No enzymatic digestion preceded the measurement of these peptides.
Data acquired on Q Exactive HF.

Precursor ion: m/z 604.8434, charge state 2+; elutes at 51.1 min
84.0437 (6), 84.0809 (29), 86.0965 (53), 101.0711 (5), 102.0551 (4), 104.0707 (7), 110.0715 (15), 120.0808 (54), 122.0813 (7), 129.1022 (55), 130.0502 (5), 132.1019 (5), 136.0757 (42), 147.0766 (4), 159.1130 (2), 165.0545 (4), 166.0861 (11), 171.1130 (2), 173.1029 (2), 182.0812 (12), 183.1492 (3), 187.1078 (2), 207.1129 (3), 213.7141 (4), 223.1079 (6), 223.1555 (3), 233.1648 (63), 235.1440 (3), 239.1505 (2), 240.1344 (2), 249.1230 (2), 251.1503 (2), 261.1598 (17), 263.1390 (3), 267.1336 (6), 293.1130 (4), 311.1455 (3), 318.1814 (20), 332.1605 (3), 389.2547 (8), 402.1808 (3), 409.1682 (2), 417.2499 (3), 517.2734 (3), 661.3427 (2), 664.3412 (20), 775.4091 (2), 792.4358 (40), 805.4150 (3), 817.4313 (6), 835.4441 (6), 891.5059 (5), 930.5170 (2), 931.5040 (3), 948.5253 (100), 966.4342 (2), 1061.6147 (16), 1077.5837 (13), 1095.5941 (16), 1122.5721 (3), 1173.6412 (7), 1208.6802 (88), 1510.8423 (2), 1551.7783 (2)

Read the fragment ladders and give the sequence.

A precursor at m/z 604.8434 with charge 2+ means a neutral mass of 1207.672 Da.

The y ladder begins at 19.018 (water plus a proton) and is read from the C-terminus:
y1 132.1019: +113.0841 = L/I
y ion 517.2734: +385.1715 = an open gap
y ion 664.3412: +147.0678 = F
y ion 792.4358: +128.0946 = K
y ion 891.5059: +99.0701 = V
y ion 948.5253: +57.0194 = G
y ion 1061.6147: +113.0894 = L/I
From the final y ion to the whole peptide (MH+): 147.06 = F

Reading from the N-terminal end, the b series starts at a proton (1.007):
b2 261.1598: +260.1525 = possibly F + L/I
b3 318.1814: +57.0216 = G
b4 417.2499: +99.0685 = V
b ion 1077.5837: +660.3338 = an open gap
Interval from the last b ion to the full peptide (MH+ less H2O): 113.09 = L/I

These steps get as far as FLGVKF<385.1715>L, leaving the gaps open. L stands for leucine or isoleucine, which have the same mass.

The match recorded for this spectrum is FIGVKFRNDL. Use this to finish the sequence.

385.1715 Da is RND, whose residues add up to 385.171.
Peptide mass: 1207.671 Da (calculated).

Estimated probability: 99%
Matched peaks:
imm(K-NH3)	84.0809
imm(L/I)	86.0965
imm(F)	120.0808
y1	132.1019
internal IG	171.1130
a2	233.1648
b2	261.1598
b3	318.1814
a4	389.2547
b4	417.2499
y4	517.2734
y5	664.3412
y6-NH3	775.4091
y6	792.4358
y7	891.5059
y8-H2O	930.5170
y8-NH3	931.5040
y8	948.5253
y9	1061.6147
b9	1077.5837
precursor	1208.6802